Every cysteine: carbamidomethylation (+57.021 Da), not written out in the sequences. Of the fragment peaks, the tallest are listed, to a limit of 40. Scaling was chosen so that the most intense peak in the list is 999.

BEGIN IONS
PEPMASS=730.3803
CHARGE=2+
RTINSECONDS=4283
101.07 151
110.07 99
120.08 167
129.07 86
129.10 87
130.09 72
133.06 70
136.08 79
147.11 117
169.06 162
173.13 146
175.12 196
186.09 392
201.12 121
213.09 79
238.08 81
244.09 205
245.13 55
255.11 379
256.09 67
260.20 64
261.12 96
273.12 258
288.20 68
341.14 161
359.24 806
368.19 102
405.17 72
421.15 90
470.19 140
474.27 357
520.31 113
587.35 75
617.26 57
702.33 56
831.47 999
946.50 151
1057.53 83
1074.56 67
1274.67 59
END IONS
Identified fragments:
101.07	imm(Q)
120.08	imm(F)
169.06	b2-NH3+
173.13	int. SL-CO
175.12	y1+
186.09	b2+
201.12	int. SL
213.09	int. DP
244.09	int. QD
245.13	a3+
255.11	b3-H2O+
256.09	b3-NH3+
273.12	b3+
288.20	y2+
341.14	int. QDP
359.24	y3+
368.19	b4-H2O+
474.27	y4+
587.35	y5+
831.47	y7+
946.50	y8+
1057.53	y9-NH3+
1074.56	y9+
1274.67	y11+
Best hit: GQSLQDPFLN(deam)ALR (confident, 99%)
Molecular formula: C64H102N18O21; Calculated mass: 1458.7467 Da; Share of listed intensity explained: 79%; Bond coverage: 10 of 12; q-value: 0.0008; Observed mass: 1458.746 Da; Stretches of unproven order: G1-Q2, P7-F8

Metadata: Enzyme: trypsin. Acquired on Q Exactive HF with HCD.